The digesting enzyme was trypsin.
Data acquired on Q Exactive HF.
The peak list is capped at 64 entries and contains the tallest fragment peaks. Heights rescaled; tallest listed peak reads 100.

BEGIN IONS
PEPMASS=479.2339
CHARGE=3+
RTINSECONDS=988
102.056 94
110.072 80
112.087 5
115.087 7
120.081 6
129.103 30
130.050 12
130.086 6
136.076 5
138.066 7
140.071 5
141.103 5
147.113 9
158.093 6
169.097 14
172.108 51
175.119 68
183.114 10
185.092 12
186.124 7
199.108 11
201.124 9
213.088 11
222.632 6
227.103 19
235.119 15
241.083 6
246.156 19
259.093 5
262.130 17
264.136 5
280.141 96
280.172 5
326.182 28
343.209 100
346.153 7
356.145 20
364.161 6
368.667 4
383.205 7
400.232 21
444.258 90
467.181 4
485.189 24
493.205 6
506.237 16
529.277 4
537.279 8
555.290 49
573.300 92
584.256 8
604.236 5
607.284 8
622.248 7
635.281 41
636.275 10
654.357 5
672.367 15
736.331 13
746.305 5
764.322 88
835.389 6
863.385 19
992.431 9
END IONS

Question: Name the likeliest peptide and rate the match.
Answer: AAHPEEEVETPAR - very strong, 99%

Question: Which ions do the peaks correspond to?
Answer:
175.119 → y1
246.156 → y2
343.209 → y3
172.108 → y3++
444.258 → y4
222.632 → y4++
573.300 → y5
672.367 → y6
280.141 → b3
506.237 → b5
635.281 → b6
764.322 → b7
863.385 → b8
992.431 → b9
158.093 → y1-NH3
326.182 → y3-NH3
555.290 → y5-H2O
654.357 → y6-H2O
262.130 → b3-H2O
746.305 → b7-H2O
115.087 → a2
607.284 → a6
736.331 → a7
835.389 → a8
141.103 → internal-PA-CO
169.097 → internal-PA
199.108 → internal-TP
227.103 → internal-PE
235.119 → internal-HP
241.083 → internal-EE-H2O
259.093 → internal-EE
346.153 → internal-HPE-H2O
356.145 → internal-PEE
364.161 → internal-HPE
485.189 → internal-PEEE
493.205 → internal-HPEE
584.256 → internal-PEEEV
102.056 → imm E
110.072 → imm H
112.087 → imm R-NH3

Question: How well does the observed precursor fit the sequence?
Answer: Expected m/z 479.2319; deviation +4.1 ppm.

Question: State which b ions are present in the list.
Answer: b3, b5, b6, b7, b8 and b9.

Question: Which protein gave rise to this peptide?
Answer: Endocuticle structural glycoprotein Abd-1 (Abd-1, A0A222NTA5, Locusta migratoria), residues 179 to 191.

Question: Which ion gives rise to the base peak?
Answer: The signal at m/z 343.209 is annotated y3: the last 3 residues (PAR), charge 1+.